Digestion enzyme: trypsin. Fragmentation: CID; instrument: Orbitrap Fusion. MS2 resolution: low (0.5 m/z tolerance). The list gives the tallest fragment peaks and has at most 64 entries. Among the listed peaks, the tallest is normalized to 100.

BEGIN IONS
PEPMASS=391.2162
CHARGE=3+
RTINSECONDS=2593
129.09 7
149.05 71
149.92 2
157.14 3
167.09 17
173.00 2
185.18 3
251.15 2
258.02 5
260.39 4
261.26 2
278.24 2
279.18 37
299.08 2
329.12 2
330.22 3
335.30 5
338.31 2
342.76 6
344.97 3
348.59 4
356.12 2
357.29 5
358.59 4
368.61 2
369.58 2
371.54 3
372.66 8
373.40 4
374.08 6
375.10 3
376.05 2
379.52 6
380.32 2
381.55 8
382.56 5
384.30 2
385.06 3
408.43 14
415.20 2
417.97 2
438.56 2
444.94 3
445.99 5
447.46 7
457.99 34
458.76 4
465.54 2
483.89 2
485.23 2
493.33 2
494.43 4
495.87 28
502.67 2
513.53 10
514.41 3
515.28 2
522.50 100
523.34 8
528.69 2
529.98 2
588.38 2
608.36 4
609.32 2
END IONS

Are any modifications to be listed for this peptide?
Yes. Modification(s): oxidation on M8.

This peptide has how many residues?
The peptide is 10 residues long.

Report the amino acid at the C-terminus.
Lysine [K].

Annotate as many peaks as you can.
y6(2+) = 408.43; y7(2+) +V = 457.99; y8(2+) +E = 522.50; y9(3+) +A = 372.66; b9(2+) or y8-18(2+) = 513.53

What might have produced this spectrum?
GAEVVKFM[+15.9949]FK (fairly confident)